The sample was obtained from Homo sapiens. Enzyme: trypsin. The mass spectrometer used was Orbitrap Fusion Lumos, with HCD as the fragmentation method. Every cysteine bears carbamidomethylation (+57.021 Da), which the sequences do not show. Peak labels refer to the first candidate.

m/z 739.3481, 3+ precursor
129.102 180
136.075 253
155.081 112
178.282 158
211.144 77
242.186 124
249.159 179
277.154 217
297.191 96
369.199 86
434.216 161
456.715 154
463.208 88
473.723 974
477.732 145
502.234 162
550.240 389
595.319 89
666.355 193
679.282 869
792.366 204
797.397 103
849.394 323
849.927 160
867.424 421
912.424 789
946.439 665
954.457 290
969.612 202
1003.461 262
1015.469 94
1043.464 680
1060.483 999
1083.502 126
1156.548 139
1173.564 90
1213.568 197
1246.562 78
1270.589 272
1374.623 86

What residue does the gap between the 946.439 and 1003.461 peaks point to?
The two peaks differ by 57.022; this matches glycine (G), residue mass 57.021.

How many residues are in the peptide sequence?
The peptide has 21 residues.

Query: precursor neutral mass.
2215.022 Da, where the mass equals 3 times (m/z − 1.00728).

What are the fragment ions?
463.208 y(3)+; 550.240 y(4)+; 679.282 y(5)+; 792.366 y(6)+; 849.394 y(7)+; 946.439 y(8)+; 473.723 y(8)++; 1003.461 y(9)+; 502.234 y(9)++; 1060.483 y(10)+; 1173.564 y(11)+; 595.319 b(6)+; 666.355 b(7)+; 797.397 b(8)+; 912.424 b(9)+; 456.715 b(9)++; 1043.464 b(10)+; 1156.548 b(11)+; 1213.568 b(12)+; 1270.589 b(13)+; 155.081 b(2)-H2O+; 1015.469 a(10)+

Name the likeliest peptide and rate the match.
TAIHTAAMDMLGGPGIESQCR (almost certain, 99%)

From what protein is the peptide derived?
Hydroxysteroid dehydrogenase-like protein 2 (HSDL2, Q6YN16), residues 199 to 219.

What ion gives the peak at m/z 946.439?
At m/z 946.439 the ion is y(8)+, which denotes the last 8 residues (PGIESQCR), charge 1+.